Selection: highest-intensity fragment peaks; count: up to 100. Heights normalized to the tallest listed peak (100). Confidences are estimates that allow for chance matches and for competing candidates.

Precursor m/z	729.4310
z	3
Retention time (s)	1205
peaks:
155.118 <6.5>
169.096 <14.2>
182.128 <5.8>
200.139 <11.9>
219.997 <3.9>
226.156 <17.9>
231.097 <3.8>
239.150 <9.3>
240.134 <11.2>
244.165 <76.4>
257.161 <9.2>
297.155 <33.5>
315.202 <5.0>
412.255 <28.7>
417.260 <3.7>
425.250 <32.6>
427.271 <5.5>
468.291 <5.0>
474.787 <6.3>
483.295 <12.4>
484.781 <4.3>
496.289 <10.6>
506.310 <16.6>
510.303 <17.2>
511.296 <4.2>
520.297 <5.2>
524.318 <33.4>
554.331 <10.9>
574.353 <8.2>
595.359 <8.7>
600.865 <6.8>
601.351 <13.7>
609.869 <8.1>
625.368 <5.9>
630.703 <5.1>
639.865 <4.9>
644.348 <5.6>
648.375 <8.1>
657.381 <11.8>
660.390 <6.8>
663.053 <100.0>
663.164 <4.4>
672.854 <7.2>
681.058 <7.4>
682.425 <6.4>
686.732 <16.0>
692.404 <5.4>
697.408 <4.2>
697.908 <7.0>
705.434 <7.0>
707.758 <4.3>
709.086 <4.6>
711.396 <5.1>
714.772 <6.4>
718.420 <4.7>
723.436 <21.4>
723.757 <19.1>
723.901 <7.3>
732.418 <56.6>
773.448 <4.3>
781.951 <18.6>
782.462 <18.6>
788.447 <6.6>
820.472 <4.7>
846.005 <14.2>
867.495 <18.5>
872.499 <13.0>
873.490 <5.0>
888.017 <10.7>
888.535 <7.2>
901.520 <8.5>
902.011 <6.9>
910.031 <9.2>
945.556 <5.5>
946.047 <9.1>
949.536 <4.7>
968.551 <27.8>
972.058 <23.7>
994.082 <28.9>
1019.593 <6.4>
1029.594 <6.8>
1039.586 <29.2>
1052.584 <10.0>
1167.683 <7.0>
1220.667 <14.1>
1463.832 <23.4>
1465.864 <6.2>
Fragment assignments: 244.165 is y2 | 315.202 is y3 | 412.255 is y4 | 483.295 is y5 | 554.331 is y6 | 682.425 is y7 | 867.495 is y9 | 968.551 is y10 | 484.781 is y10 2+ | 1039.586 is y11 | 520.297 is y11 2+ | 1167.683 is y12 | 648.375 is y13 2+ | 1463.832 is y15 | 732.418 is y15 2+ | 781.951 is y16 2+ | 846.005 is y17 2+ | 910.031 is y18 2+ | 945.556 is y19 2+ | 630.703 is y19 3+ | 994.082 is y20 2+ | 663.053 is y20 3+ | 1029.594 is y21 2+ | 686.732 is y21 3+ | 200.139 is b2 | 496.289 is b5 | 1019.593 is b10 | 510.303 is b10 2+ | 574.353 is b11 2+ | 609.869 is b12 2+ | 660.390 is b13 2+ | 888.017 is b18 2+ | 972.058 is b20 2+ | 226.156 is y2-H2O | 511.296 is y11-H2O 2+ | 639.865 is y13-NH3 2+ | 723.901 is y15-NH3 2+ | 773.448 is y16-NH3 2+ | 901.520 is y18-NH3 2+ | 182.128 is b2-H2O | 240.134 is b5-NH3 2+ | 705.434 is b7-H2O | 600.865 is b12-H2O 2+ | 601.351 is b12-NH3 2+ | 468.291 is a5 | 723.436 is prec-H2O 3+ | 723.757 is prec-NH3 3+ | 169.096 is internal AP | 257.161 is internal QK | 297.155 is internal PAQ | 425.250 is internal PAQK | 524.318 is internal PAQKV
Peptide call: KAPAQKVPAQKATGQKAAPAPK
ID confidence: very strong, 99%
Alternatives: none close
Modifications: none; Mass error: +0.8 ppm; Backbone bonds with an ion: 18 of 21; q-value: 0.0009; Source protein: Large ribosomal subunit protein eL14 (RPL14, P50914); Residues: 172-193; Organism: Homo sapiens; Observed mass: 2185.271 Da

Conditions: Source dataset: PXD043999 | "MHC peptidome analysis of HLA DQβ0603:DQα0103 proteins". Sampled organism(s): Homo sapiens. Recorded for this sample: material: EBV-transformed B cell line, HLA-DQ peptidome. A protease was not used on the sample before the peptides were measured. Instrument: Q Exactive, HCD.